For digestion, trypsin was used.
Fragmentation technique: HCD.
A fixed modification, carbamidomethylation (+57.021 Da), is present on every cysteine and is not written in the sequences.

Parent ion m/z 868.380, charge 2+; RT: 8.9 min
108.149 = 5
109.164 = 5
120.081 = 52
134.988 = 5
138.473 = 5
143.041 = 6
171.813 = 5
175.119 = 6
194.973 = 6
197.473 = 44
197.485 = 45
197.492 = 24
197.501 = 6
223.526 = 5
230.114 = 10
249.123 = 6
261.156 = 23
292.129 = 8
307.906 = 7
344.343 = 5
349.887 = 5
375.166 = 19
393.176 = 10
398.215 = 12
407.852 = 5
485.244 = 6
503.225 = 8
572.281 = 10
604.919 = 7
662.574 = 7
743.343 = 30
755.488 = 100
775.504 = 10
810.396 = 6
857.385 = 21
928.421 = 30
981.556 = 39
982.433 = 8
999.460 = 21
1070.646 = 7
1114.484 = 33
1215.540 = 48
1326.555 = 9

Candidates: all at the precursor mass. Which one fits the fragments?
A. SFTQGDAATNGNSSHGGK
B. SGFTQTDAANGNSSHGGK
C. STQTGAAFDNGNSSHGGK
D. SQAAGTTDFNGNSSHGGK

Answer: B
Count the b and y ions that match: 7 for A, 12 for B, 6 for C and 6 for D.

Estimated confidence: highly likely, 90%
Peak labels: 120.081 is F immonium, 230.114 is internal TQ, 249.123 is internal FT, 261.156 is y3+, 292.129 is b3+, 375.166 is b4-H2O+, 393.176 is b4+, 398.215 is y4+, 485.244 is y5+, 503.225 is b5-H2O+, 572.281 is y6+, 743.343 is y8+, 857.385 is y9+, 928.421 is y10+, 982.433 is y11-NH3+, 999.460 is y11+, 1114.484 is y12+, 1215.540 is y13+, 1326.555 is y14-NH3+